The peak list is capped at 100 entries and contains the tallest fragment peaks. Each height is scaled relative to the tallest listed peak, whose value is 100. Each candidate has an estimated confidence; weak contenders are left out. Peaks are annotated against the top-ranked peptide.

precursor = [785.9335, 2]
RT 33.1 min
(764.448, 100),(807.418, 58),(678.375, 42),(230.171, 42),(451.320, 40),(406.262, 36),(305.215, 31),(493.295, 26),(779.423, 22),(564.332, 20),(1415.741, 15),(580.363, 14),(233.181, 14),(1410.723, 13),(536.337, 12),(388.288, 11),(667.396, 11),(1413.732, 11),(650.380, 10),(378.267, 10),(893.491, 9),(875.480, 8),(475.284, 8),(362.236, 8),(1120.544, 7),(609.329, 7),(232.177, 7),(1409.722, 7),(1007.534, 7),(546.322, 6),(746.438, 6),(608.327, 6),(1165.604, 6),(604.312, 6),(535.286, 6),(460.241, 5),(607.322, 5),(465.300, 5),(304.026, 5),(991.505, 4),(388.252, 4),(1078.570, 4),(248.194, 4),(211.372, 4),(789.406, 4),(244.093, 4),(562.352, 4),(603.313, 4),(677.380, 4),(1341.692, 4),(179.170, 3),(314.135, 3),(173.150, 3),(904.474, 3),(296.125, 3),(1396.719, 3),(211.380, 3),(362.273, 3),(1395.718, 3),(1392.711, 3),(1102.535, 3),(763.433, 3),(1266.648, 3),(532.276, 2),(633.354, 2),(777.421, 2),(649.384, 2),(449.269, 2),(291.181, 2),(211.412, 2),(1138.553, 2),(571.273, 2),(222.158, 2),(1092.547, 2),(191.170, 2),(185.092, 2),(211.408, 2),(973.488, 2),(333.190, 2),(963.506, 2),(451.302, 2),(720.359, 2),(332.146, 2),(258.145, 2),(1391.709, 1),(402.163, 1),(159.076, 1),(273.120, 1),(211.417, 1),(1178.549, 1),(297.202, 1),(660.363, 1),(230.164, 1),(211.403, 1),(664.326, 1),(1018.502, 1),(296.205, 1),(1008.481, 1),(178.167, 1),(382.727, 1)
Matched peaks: {"y1": 451.320, "y2": 580.363, "y3": 667.396, "y4": 764.448, "y4^2": 382.727, "y5": 893.491, "y6": 1007.534, "y7": 1078.570, "y8": 1165.604, "b1": 406.262, "b2": 493.295, "b3": 564.332, "b4": 678.375, "b5": 807.418, "b6": 904.474, "b7": 991.505, "b8": 1120.544, "y2-H2O": 562.352, "y3-H2O": 649.384, "y4-H2O": 746.438, "y5-H2O": 875.480, "b2-H2O": 475.284, "b3-H2O": 546.322, "b4-H2O": 660.363, "b5-H2O": 789.406, "b7-H2O": 973.488, "b8-H2O": 1102.535, "a1": 378.267, "a2": 465.300, "a3": 536.337, "a4": 650.380, "a5": 779.423, "a7": 963.506, "a8": 1092.547, "parent-NH3^2": 777.421, "int SA": 159.076, "int PS": 185.092, "int NE": 244.093, "int SAN": 273.120, "int EPS-H2O": 296.125, "int EPS": 314.135, "int SANE": 402.163, "cleaved tag": 305.215}
Best candidate: [+304.2071]-TSANEPSEK[+304.2071] 99%
Calculated mass: 1569.8495 Da | Cleavages seen: 8 of 8 | From protein: Fructose-1,6-bisphosphatase 1 (Fbp1, P19112) | Position in protein: 143-151

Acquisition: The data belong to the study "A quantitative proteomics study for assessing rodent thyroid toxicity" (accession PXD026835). The sample was taken from Rattus norvegicus. Male Wistar rats were fed the direct thyroid toxicant propylthiouracil or the indirect toxicant phenytoin at two doses for 2 or 4 weeks, or 4 weeks plus 2 weeks recovery, with vehicle-diet controls, to study thyroid toxicity by multi-omics. Liver and thyroid proteomes were measured in TMTpro 16-plex mixes, each combining treatment groups, controls and a pooled reference. The runs here are the two fractions of one liver TMT mix. The sample: strain: Wistar (RjHan:WI), male; material: liver; fraction: 1. Digest: trypsin. Mass spectrometer: Q Exactive HF. Fragmentation method: HCD.